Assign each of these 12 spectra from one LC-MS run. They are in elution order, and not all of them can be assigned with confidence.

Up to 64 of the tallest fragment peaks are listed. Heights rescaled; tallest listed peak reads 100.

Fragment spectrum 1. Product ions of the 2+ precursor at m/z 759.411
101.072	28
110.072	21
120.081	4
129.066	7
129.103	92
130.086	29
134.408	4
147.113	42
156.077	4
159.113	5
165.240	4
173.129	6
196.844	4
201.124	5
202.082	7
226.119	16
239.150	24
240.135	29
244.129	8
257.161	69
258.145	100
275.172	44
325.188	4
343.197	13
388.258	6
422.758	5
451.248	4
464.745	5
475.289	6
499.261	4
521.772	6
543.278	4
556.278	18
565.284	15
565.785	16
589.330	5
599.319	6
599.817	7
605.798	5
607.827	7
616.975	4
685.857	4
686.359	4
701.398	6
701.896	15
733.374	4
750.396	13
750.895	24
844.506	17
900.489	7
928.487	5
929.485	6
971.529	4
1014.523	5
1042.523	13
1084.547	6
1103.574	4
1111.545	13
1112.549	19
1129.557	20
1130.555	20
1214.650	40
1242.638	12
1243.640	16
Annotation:
ion	m/z
y_2-NH3	258.15
y_1-H2O	129.10
y_2-H2O	257.16
y_2	275.17
y_1	147.11
a_11	1214.65
y_1-NH3	130.09
immonium Q	101.07
prec-NH3++ 13C	750.90
b_10 13C	1130.56
b_10	1129.56
b_10-NH3	1112.55
b_10-H2O++	556.28
b_10++ 13C	565.79
b_2-H2O	226.12
b_11 13C	1243.64
y_12++ 13C	701.90
b_10++	565.28
b_10-H2O	1111.55
b_9	1042.52
prec-NH3++	750.40
b_3	343.20
b_11	1242.64
b_2	244.13
internal NS	202.08
a_8	900.49
internal SI-CO	173.13
b_8 13C	929.49
y_4	475.29
b_9++	521.77
y_12++	701.40
y_3	388.26
b_8++	464.75
b_8	928.49
y_5	589.33
internal SI	201.12
b_3-H2O	325.19
internal VNRE	499.26
b_12++ 13C	686.36
b_12++	685.86
Top candidate: DKVNRESVNSIQK picked at isotope +1
Confidence in the match: 0.99

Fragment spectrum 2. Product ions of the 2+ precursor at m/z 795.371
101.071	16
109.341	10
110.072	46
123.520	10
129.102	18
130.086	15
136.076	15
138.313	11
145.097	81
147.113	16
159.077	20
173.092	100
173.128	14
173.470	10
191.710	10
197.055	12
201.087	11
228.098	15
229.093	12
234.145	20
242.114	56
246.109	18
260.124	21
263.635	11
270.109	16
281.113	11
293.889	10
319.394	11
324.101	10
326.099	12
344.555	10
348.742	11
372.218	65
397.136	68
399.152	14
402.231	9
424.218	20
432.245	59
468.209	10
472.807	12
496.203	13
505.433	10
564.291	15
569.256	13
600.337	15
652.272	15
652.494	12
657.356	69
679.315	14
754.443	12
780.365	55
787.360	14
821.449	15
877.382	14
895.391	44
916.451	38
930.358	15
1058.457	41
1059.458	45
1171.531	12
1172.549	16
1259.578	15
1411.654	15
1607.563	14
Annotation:
ion	m/z
b_2	173.09
a_2	145.10
b_3-H2O	242.11
y_6	780.37
y_8 13C	1059.46
y_7	895.39
y_8	1058.46
b_3	260.12
y_1-H2O	129.10
internal SAS	246.11
y_1	147.11
y_1-NH3	130.09
y_4	564.29
immonium Y	136.08
internal SAS-H2O	228.10
y_5	679.32
y_7-H2O	877.38
y_9	1171.53
Top candidate: TASASLYDTDC[Carbamidomethyl]TRK picked at isotope +1
Confidence in the match: 0.99

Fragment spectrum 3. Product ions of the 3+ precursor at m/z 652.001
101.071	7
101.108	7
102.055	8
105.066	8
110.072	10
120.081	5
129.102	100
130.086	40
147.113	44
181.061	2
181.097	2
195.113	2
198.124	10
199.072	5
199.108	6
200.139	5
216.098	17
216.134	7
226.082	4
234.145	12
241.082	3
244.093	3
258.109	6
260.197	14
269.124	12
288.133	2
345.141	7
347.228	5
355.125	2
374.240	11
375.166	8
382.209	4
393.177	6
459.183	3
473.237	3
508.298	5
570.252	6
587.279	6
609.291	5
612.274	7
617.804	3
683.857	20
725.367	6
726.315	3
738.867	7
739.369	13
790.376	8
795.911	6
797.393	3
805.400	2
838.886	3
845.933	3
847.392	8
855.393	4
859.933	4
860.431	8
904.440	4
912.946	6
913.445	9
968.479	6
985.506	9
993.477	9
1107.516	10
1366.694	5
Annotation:
ion	m/z
y_1-H2O	129.10
y_1	147.11
y_1-NH3	130.09
y_12++	683.86
internal SQ	216.10
y_2	260.20
internal NPG	269.12
y_3	374.24
b_2-H2O	198.12
y_8	985.51
y_16++ 13C	913.45
y_15-H2O++	860.43
immonium E	102.06
b_15++	847.39
b_14++	790.38
b_2	216.13
a_1	101.11
internal SQE	345.14
immonium Q	101.07
internal PRNED	612.27
b_5	587.28
internal QE	258.11
y_16++	912.95
b_5-NH3	570.25
b_2-NH3	199.11
b_9	968.48
internal EN-H2O	226.08
internal PGNL	382.21
y_16-NH3++	904.44
b_8	855.39
internal SQEN	459.18
internal PRNEDN	726.32
b_4	473.24
b_15-NH3++	838.89
internal EN	244.09
y_14++	805.40
Top candidate: KSQENPGNLPRNEDNLK picked at isotope +1
Confidence in the match: 0.99

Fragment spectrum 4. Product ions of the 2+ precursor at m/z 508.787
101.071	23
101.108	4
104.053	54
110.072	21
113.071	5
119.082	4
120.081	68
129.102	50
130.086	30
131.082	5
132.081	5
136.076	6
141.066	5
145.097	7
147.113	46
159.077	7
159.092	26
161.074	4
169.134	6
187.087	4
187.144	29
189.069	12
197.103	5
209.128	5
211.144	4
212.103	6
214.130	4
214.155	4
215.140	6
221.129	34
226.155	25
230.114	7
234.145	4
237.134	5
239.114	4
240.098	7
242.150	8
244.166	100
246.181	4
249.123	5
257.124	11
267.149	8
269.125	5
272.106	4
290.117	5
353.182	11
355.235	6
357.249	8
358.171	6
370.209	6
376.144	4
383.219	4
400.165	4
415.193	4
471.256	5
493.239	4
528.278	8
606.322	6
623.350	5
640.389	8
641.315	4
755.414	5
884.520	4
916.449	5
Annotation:
ion	m/z
y_2	244.17
immonium M	104.05
y_1-H2O	129.10
y_1	147.11
y_1-NH3	130.09
y_2-H2O	226.16
immonium Q	101.07
b_2	189.07
y_3	357.25
internal QQL	370.21
internal TQQ	358.17
internal QLI	355.24
internal TQQL	471.26
b_3	290.12
y_8	884.52
a_2	161.07
internal GTQQ	415.19
immonium K	101.11
b_4-H2O	400.17
b_3-H2O	272.11
Top candidate: MGTQQLIPK picked at isotope +1
Confidence in the match: 0.99

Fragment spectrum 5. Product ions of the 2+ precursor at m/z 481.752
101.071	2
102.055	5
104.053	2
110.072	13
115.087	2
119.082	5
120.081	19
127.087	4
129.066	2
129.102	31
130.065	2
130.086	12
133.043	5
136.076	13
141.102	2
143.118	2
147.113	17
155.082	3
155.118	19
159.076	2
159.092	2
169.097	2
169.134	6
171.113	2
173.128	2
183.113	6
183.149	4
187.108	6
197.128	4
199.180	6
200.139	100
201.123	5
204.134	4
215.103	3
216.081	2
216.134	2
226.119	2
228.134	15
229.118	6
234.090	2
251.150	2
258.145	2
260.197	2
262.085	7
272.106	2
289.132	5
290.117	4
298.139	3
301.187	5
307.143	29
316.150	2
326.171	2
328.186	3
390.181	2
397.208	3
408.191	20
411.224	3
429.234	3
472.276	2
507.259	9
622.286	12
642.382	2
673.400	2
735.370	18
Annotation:
ion	m/z
a_2	200.14
y_1-H2O	129.10
y_2	307.14
y_3	408.19
y_6	735.37
y_1	147.11
b_2	228.13
y_5	622.29
y_1-NH3	130.09
y_4	507.26
internal TC[Carbamidomethyl]	262.09
internal LD	229.12
internal DV-CO	187.11
internal VT-H2O	183.11
immonium C(cam)	133.04
y_2-H2O	289.13
internal VT	201.12
y_2-NH3	290.12
internal DV	215.10
internal DVT-H2O	298.14
internal LDVT	429.23
internal LDV	328.19
internal DVT	316.15
internal VT-CO	173.13
internal TC[Carbamidomethyl]-CO	234.09
y_3-H2O	390.18
Top candidate: [Carbamidomethyl]-GLLDVTC[Carbamidomethyl]K
Confidence in the match: 0.70

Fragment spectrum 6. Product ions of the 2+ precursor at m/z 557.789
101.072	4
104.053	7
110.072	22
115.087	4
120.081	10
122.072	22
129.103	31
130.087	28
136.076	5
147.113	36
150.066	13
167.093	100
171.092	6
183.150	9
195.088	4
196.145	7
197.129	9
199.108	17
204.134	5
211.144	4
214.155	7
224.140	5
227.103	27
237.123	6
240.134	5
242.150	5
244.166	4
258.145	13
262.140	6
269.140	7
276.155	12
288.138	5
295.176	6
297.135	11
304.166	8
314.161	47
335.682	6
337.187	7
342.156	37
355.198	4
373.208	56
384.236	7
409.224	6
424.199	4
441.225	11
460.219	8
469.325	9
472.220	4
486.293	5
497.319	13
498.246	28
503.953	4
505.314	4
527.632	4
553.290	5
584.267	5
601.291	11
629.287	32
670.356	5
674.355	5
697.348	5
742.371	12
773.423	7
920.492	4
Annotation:
ion	m/z
a_1	167.09
y_3	373.21
a_2	314.16
b_2	342.16
y_1	147.11
b_5	629.29
y_1-H2O	129.10
y_1-NH3	130.09
b_4	498.25
internal PE	227.10
immonium H	110.07
internal PE-CO	199.11
y_2-H2O	258.15
b_6	742.37
y_2	276.16
a_5	601.29
b_3	441.23
immonium F	120.08
internal LP-CO	183.15
internal FVG	304.17
y_7	773.42
immonium M	104.05
y_4	486.29
y_6	674.36
internal VGM	288.14
internal LP	211.14
y_3-H2O	355.20
y_8	920.49
b_1	195.09
Top candidate: [Carbamidomethyl]-HFVGMLPEK
Confidence in the match: 0.75
Other candidates: H[Carbamidomethyl]FVGMLPEK (confidence 0.15)

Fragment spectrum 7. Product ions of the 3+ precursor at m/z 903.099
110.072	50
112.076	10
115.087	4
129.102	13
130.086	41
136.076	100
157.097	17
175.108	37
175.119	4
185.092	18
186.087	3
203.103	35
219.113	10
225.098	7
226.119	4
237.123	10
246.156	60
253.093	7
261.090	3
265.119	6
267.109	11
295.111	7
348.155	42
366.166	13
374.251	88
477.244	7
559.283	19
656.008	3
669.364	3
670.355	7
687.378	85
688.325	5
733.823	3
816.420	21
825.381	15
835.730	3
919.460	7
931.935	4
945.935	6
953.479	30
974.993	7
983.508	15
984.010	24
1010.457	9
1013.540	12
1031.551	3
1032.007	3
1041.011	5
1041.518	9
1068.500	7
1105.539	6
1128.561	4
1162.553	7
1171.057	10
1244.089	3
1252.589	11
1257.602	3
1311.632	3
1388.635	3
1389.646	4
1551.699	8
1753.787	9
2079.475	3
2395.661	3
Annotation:
ion	m/z
immonium Y	136.08
y_3	374.25
y_6	687.38
immonium H	110.07
b_3-H2O	348.16
y_1-NH3	130.09
a_2	175.11
b_2	203.10
y_8	953.48
y_18++ 13C	984.01
y_7	816.42
b_2-H2O	185.09
y_18++	983.51
b_3	366.17
y_1-H2O	129.10
internal HE	267.11
y_22++	1252.59
y_21++	1171.06
internal TY-CO	237.12
b_18++	1010.46
y_19++ 13C	1041.52
y_8++	477.24
y_18-NH3++	974.99
y_21-NH3++	1162.55
internal DH	253.09
internal DH-CO	225.10
y_9	1068.50
y_6-NH3	670.36
internal YM	295.11
y_20++	1105.54
b_17++	945.94
internal TY	265.12
y_19++	1041.01
y_6-H2O	669.36
internal ME	261.09
y_12	1311.63
internal GQ	186.09
y_19-H2O++	1032.01
y_22-NH3++	1244.09
Top candidate: TTYMEDGQIRSIAATDHEPTDARK picked at isotope +1
Confidence in the match: 0.90

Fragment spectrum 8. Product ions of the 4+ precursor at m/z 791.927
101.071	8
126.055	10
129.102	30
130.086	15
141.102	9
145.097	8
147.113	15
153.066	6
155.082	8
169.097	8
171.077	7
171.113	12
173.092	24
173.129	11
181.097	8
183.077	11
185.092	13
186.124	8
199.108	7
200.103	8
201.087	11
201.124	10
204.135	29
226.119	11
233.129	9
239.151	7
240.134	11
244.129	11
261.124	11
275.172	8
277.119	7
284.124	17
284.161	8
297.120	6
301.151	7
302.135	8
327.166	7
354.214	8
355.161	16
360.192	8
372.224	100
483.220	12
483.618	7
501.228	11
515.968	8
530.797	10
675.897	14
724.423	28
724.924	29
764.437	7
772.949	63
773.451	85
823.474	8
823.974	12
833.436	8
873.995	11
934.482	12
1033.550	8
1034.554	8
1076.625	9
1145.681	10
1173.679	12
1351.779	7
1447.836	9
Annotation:
ion	m/z
y_4	372.22
y_15++ 13C	773.45
y_15++	772.95
y_1-H2O	129.10
y_2	204.14
y_14++ 13C	724.92
y_14++	724.42
a_2	173.09
b_3-H2O	284.12
b_4-H2O	355.16
y_1	147.11
y_1-NH3	130.09
y_13++	675.90
y_16++ 13C	823.97
internal PT-CO	171.11
b_5-H2O	483.22
b_2	201.09
b_5	501.23
internal PAG	226.12
internal TV-CO	173.13
internal ATA	244.13
y_17++	874.00
b_2-H2O	183.08
internal TV	201.12
y_14	1447.84
internal PA-CO	141.10
internal AQ	200.10
internal PA	169.10
immonium Q	101.07
internal PT-H2O	181.10
b_3	302.14
y_3	275.17
y_2-H2O	186.12
y_4-H2O	354.21
y_16++	823.47
internal PT	199.11
internal TAQ	301.15
y_15-NH3++	764.44
Top candidate: EATAQKPTASSGSTVTTPPPLVRGTQNIPAGK picked at isotope +2
Confidence in the match: 0.90

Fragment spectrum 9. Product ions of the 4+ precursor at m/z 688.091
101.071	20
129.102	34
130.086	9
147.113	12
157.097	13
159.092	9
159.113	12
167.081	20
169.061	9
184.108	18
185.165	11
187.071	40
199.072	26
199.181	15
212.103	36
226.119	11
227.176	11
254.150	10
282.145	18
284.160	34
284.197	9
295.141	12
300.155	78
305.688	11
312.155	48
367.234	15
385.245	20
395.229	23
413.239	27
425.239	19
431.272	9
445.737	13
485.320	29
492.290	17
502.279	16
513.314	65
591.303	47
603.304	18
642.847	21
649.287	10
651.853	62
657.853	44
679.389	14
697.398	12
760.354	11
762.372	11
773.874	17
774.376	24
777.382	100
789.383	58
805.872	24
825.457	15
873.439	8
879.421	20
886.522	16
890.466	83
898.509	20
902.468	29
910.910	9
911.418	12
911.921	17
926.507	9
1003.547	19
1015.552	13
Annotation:
ion	m/z
b_5	513.31
a_5	485.32
y_13++	805.87
y_13-CH4SO++ 13C	774.38
immonium Q	101.07
y_15-CH4SO++	879.42
a_9	898.51
y_15++ 13C	911.92
y_13-CH4SO++	773.87
b_8	825.46
b_7-H2O	679.39
y_15++	911.42
b_7	697.40
b_6++	305.69
b_9	926.51
Top candidate: VRTGVPSQTPNPYANQRSM[Oxidation]PRPDY picked at isotope +2
Confidence in the match: 0.85

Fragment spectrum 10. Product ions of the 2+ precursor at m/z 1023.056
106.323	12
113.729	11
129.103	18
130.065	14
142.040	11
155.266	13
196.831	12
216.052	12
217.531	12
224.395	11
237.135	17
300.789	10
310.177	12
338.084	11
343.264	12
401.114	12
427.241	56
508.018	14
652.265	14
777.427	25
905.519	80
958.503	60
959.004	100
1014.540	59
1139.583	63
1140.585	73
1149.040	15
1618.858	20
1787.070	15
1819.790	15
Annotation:
ion	m/z
y_7	905.52
b_10 13C	1140.59
b_10	1139.58
b_4	427.24
y_1-H2O	129.10
y_2	310.18
Top candidate: VNGRPLEMIEPRTLQYK picked at isotope +1
Confidence in the match: 0.60

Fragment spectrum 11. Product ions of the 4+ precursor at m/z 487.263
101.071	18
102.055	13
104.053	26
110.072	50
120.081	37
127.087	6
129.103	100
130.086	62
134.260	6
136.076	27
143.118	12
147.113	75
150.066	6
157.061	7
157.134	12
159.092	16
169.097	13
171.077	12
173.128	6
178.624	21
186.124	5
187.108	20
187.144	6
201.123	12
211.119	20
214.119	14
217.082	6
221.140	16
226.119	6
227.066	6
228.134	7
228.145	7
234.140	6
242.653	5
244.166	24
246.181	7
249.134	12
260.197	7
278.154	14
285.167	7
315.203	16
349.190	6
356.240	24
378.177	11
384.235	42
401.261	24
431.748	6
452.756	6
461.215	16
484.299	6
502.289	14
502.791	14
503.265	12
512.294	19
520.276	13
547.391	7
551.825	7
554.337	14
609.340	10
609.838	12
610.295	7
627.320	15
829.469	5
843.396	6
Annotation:
ion	m/z
y_1-H2O	129.10
y_1	147.11
y_1-NH3	130.09
b_4	384.24
immonium M	104.05
a_4	356.24
b_2-NH3	211.12
b_5	512.29
immonium Q	101.07
b_6	627.32
y_9++ 13C	502.79
y_2	278.15
y_9++	502.29
y_11++ 13C	609.84
y_5-H2O	503.27
y_11++	609.34
b_2	228.15
y_10++	551.83
b_6-NH3	610.30
b_3	285.17
y_8++	452.76
b_8	843.40
y_3	349.19
a_5	484.30
Top candidate: ARGVQDTDVVNRLATAMK picked at isotope +1
Confidence in the match: 0.99

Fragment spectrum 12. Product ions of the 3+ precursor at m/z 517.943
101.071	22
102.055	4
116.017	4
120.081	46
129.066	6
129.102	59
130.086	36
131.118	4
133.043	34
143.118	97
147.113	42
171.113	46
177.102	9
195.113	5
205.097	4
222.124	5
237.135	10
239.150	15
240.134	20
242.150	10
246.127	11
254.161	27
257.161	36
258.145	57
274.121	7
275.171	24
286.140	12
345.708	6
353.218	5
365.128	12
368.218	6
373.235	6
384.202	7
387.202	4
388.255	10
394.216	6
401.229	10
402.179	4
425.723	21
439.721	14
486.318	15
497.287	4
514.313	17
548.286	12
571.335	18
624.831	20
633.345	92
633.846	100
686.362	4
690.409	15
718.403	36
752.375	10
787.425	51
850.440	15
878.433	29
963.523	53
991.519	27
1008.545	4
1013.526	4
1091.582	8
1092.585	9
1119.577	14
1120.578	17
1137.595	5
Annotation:
ion	m/z
y_10++ 13C	633.85
a_2	143.12
y_10++	633.35
y_1-H2O	129.10
a_3	258.15
immonium F	120.08
b_2	171.11
y_1	147.11
internal PRFIGF	718.40
y_1-NH3	130.09
y_2-H2O	257.16
immonium C(cam)	133.04
y_2	275.17
immonium Q	101.07
y_10-NH3++	624.83
internal PRFIG	571.34
internal PRFI	514.31
b_3	286.14
internal GFC[Carbamidomethyl]	365.13
y_4	548.29
y_6	752.38
y_3	388.26
internal PRF	401.23
internal C[Carbamidomethyl]IQ	402.18
b_6	686.36
Top candidate: VADPRFIGFC[Carbamidomethyl]IQK picked at isotope +1
Confidence in the match: 0.99

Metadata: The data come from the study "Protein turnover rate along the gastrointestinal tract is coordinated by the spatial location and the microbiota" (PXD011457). Species of origin: Mus musculus. The sample: fraction: SAX fraction pH 11. Proteins were proteolysed with trypsin. The data were collected using HCD fragmentation.